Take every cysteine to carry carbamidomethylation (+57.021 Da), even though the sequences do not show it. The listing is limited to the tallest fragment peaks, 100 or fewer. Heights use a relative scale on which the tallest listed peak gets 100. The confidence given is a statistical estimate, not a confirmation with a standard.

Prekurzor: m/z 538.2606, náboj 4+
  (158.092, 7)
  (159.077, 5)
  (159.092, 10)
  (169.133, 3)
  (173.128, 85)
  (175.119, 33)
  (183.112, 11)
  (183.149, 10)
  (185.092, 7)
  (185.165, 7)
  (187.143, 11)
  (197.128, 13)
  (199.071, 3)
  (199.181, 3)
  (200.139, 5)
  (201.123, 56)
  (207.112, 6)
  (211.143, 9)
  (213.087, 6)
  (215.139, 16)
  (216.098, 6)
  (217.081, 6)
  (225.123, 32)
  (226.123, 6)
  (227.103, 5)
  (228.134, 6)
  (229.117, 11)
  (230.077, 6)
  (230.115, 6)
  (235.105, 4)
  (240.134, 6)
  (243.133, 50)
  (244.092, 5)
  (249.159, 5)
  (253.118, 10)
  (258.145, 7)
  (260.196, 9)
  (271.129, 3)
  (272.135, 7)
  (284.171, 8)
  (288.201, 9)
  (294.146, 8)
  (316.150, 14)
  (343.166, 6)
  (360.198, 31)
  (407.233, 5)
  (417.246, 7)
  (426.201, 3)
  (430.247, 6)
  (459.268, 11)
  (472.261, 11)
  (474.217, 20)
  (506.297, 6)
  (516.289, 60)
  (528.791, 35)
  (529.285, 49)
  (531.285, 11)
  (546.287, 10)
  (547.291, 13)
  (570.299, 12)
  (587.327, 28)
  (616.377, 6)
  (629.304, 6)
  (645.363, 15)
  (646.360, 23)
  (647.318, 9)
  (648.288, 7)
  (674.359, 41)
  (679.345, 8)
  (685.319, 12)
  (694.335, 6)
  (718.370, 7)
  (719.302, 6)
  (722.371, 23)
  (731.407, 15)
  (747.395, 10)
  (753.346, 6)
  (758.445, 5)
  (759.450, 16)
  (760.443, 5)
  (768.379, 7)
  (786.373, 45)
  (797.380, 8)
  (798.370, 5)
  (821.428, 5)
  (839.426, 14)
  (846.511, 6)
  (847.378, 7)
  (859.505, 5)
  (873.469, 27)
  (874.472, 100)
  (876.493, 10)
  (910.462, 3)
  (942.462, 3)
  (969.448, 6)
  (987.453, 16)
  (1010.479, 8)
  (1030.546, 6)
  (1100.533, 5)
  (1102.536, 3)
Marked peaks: 158.092 y1-NH3, 175.119 y1, 187.143 a2, 197.128 b2-H2O, 215.139 b2, 216.098 int SAG, 228.134 int AGV, 272.135 y2-NH3, 343.166 b6++, 360.198 y3, 459.268 y4, 516.289 y5, 570.299 y6-NH3, 587.327 y6, 674.359 y7, 786.373 b7, 821.428 y8, 969.448 b9-H2O, 987.453 b9, 1100.533 b10
Sequences that fit: {"LTGFHETSNINDFSAGVANR": "99%"}
Formula: C92H140N28O32
Calculated monoisotopic mass: 2149.0188 Da
Error: -2.6 ppm
Source protein: Glutamine synthetase (Glul, P15105)
Residues: 300-319
Species: Mus musculus

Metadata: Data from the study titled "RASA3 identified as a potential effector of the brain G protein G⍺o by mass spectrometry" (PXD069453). Species sampled: Mus musculus. Sample conditions: material: whole brain lysate immunoprecipitate; treatment: control IgG IP; extract: gel plug in-gel tryptic digest. Digestion of the proteins employed trypsin. Instrument for these spectra: Q Exactive Plus.